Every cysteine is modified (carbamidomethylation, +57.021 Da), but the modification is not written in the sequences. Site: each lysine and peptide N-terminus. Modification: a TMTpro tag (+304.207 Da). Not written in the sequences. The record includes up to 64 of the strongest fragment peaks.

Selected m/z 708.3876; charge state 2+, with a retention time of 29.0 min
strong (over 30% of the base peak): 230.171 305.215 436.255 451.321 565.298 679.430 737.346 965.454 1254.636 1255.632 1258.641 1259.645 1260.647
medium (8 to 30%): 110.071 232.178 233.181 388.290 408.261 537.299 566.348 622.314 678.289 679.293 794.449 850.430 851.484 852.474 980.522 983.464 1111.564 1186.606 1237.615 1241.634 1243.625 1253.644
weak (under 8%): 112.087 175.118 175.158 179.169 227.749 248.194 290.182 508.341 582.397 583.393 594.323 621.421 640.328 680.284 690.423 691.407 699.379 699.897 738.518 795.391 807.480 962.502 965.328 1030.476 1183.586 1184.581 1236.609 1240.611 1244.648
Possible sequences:
1) MEGDIDK | high, 99%
Modifications: only the fixed ones; Theoretical neutral mass: 1414.7623 Da; Precursor mass error: -1.2 ppm; Backbone bonds with an ion: 6 of 6; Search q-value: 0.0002; Source protein: Ganglioside-induced differentiation-associated protein 2 (GDAP2, Q9NXN4); Location: 290-296; Taxon: Homo sapiens; Measured neutral mass: 1414.761 Da; Order not fixed by the main ion series: none
Peaks accounted for: 737.35 (b(4)), 451.32 (y(1)), 965.45 (b(6)), 436.26 (b(1)), 305.22 (cleaved tag), 679.43 (y(3)), 565.30 (b(2)), 566.35 (y(2)), 850.43 (b(5)), 851.48 (y(5)), 408.26 (a(1)), 980.52 (y(6)), 622.31 (b(3)), 537.30 (a(2)), 962.50 (y(6)-H2O), 699.38 (prec-H2O++), 594.32 (a(3))

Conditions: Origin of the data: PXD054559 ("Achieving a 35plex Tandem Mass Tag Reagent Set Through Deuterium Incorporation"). This one is from Homo sapiens. Sample details: material: cells. Enzyme: trypsin. Fragmented by HCD.